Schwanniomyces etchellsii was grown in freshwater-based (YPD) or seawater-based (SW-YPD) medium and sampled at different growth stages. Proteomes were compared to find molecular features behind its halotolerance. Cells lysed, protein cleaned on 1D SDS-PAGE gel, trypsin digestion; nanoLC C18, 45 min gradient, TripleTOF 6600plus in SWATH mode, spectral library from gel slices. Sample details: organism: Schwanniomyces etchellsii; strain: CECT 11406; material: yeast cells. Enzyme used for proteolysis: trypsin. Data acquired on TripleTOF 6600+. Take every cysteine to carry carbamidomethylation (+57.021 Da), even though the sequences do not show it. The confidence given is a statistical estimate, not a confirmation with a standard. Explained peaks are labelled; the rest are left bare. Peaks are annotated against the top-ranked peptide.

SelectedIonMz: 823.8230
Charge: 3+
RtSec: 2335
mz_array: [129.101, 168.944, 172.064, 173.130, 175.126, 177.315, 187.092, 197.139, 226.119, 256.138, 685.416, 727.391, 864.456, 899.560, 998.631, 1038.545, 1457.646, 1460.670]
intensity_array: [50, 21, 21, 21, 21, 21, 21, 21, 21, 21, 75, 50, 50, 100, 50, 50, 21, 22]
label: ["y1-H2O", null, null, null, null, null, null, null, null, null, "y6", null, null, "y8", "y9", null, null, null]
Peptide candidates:
1. LKNLTSAESLSLLTVTIPQILSK	0.60